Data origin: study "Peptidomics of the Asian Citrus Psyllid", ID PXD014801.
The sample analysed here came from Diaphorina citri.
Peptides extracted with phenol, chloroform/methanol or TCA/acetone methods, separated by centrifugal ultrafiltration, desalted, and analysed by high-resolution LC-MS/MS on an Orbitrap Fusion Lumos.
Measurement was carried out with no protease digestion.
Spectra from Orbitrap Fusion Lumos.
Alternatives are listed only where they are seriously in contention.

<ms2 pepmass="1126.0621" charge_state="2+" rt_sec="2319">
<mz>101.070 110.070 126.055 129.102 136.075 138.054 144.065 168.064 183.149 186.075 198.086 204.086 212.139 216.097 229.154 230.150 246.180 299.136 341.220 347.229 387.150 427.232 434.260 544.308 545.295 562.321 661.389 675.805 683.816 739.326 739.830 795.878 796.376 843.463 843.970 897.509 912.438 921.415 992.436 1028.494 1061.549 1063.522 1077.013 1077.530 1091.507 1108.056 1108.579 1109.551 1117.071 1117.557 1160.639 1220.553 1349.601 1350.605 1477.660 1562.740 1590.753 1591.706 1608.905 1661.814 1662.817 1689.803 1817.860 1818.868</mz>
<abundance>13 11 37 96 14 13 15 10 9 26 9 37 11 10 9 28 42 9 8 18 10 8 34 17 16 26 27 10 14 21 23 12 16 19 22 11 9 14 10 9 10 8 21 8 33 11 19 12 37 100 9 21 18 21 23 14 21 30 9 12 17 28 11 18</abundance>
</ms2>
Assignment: ESAYDAQRAVEEQIVQSTKV (confidence 99%)
Precursor error: -1.4 ppm
Backbone bonds with an ion: 13 of 19
Protein: Aspartate, glycine, lysine and serine-rich protein (LOC103512488, A0A3Q0IZR5)
Residues: 588-607
Measured neutral mass: 2250.110 Da
Residues whose order the peaks leave open: S2-D5, A6-R8, K19-V20
Ions assigned: {"246.180": "y_2", "347.229": "y_3", "434.260": "y_4", "562.321": "y_5", "661.389": "y_6", "843.463": "y_15++", "1061.549": "y_19++", "921.415": "b_8", "992.436": "b_9", "1091.507": "b_10", "1220.553": "b_11", "1349.601": "b_12", "1477.660": "b_13", "739.326": "b_13++", "1590.753": "b_14", "795.878": "b_14++", "1689.803": "b_15", "1817.860": "b_16", "229.154": "y_2-NH3", "544.308": "y_5-H2O", "545.295": "y_5-NH3", "1063.522": "a_10", "1562.740": "a_14", "1661.814": "a_15", "1117.071": "p-H2O++", "1117.557": "p-NH3++", "198.086": "internal-QS-H2O", "212.139": "internal-TK-H2O", "216.097": "internal-QS", "230.150": "internal-TK", "341.220": "internal-QIV", "387.150": "internal-EEQ", "101.070": "Imm-Q", "136.075": "Imm-Y", "739.830": "b_13++ isotope", "796.376": "b_14++ isotope", "843.970": "y_15++ isotope", "1350.605": "b_12 isotope", "1662.817": "a_15 isotope", "1818.868": "b_16 isotope"}